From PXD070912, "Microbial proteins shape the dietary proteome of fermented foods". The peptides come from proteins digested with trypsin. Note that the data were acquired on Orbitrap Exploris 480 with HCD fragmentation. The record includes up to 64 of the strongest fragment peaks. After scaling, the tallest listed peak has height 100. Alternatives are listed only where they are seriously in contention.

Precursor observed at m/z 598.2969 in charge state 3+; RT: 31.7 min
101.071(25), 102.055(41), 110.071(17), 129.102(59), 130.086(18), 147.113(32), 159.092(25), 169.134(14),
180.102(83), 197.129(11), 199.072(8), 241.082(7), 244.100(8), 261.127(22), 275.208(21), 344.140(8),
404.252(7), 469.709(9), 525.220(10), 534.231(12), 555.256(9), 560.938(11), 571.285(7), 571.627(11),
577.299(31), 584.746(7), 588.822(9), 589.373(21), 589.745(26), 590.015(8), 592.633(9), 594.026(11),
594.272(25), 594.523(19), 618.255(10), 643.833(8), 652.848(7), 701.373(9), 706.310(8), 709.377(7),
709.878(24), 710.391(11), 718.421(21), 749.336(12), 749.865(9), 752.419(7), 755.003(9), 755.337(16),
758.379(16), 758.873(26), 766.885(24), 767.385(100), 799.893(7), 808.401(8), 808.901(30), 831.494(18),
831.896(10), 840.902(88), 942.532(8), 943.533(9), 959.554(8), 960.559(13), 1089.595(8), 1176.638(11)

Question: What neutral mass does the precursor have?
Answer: Take the m/z, subtract 1.00728, multiply what remains by 3, and you get 1791.869 Da.

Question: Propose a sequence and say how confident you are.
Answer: IM(ox)DNQSEQLEGKEKK, probability 99%

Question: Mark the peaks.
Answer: immonium Q = 101.071, immonium E = 102.055, y1-H2O+ = 129.102, y1-NH3+ = 130.086, y1+ = 147.113, b2-CH4SO+ = 197.129, b2+ = 261.127, y2+ = 275.208, y3+ = 404.252, y5+ = 589.373, precursor-NH3+++ = 592.633, b5+ = 618.255, y11-NH3++ = 643.833, y6-NH3+ = 701.373, y12++ = 709.377, y6+ = 718.421, y13-NH3++ = 758.379, y13++ = 766.885, y7+ = 831.494, y14-NH3++ = 831.896, y8-NH3+ = 942.532, y8-NH3+ 13C = 943.533, y8+ = 959.554